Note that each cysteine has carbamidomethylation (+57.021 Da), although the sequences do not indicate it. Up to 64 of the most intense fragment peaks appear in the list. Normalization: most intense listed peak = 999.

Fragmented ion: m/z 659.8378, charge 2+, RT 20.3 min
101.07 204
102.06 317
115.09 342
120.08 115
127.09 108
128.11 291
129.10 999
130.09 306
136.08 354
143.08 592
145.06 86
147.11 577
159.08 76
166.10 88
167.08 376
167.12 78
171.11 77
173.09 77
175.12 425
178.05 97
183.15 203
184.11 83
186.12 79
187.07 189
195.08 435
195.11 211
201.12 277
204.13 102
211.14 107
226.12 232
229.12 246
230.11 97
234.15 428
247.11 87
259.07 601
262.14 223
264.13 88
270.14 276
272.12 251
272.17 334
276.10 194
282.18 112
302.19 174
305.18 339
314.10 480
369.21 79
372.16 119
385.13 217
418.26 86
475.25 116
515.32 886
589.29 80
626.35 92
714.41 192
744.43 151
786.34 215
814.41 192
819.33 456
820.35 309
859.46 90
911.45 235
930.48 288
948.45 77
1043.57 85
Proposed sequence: QM[Oxidation]LGETQPLASK
Estimated confidence: 99%
PTMs: oxidation on M2; Theoretical neutral mass: 1317.6599 Da; Error: +0.9 ppm; Cleavages seen: 8 of 11; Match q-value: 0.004; Protein: Nucleoside diphosphate kinase (PTTT1_LOCUS5906, A0A8J9X075); Taxon: Phaeodactylum tricornutum; Observed mass: 1317.661 Da
Annotation: 129.10 is y1-H2O+; 515.32 is y5+; 259.07 is b2-NH3+; 147.11 is y1+; 234.15 is y2+; 305.18 is y3+; 102.06 is imm E; 130.09 is y1-NH3+; 930.48 is y9+; 786.34 is b7-H2O+; 101.07 is a1+; 276.10 is b2+; 744.43 is y7+; 372.16 is b3-NH3+; 282.18 is internal PLA; 626.35 is y6-NH3+; 418.26 is y4+; 1043.57 is y10+; 369.21 is internal PLAS

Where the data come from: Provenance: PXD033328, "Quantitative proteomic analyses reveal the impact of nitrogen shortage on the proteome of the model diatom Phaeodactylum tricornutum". Source organism: Phaeodactylum tricornutum. The sample: strain: Pt1 CCMP2561; material: cells; time: 7 days. Protease for the digest: trypsin. For these measurements the instrument was Q Exactive HF and fragmentation was done by HCD.